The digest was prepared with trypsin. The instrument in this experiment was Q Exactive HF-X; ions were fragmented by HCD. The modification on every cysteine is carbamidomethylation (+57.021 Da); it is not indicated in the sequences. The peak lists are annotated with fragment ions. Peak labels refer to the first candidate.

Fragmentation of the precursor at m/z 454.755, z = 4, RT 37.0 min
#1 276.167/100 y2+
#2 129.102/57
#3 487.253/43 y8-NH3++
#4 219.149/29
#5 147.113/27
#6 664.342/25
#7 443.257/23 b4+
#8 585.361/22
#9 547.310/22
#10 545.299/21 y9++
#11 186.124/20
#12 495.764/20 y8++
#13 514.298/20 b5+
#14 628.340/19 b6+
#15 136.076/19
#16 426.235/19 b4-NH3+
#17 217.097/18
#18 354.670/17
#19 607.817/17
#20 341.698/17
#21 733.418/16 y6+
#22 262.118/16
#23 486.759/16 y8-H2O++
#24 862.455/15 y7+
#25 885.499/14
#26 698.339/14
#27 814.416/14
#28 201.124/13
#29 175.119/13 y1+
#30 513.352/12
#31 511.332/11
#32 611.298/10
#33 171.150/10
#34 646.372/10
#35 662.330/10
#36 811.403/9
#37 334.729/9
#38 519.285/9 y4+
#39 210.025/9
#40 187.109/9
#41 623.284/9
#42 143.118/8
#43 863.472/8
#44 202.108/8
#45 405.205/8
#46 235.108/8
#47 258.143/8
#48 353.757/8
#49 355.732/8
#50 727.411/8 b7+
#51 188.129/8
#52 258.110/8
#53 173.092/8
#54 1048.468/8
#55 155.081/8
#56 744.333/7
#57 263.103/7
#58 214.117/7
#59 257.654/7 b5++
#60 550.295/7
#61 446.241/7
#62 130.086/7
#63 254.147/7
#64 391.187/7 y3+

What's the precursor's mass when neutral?
The calculation (m/z − 1.00728) × 4 returns 1814.991 Da.

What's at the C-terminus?
Residue: arginine (R).

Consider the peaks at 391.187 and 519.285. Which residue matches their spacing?
Here the gap is 128.098, a match for lysine (K) with its residue mass of 128.095.

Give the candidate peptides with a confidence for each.
1. KLSNANVVQETLKDTR - confident

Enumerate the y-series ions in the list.
y1, y2, y3, y4, y6, y7, y8 and y9.

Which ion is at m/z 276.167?
m/z 276.167 represents y2+, namely the last 2 residues (TR), charge 1+.

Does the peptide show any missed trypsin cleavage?
2: after K1 and K13.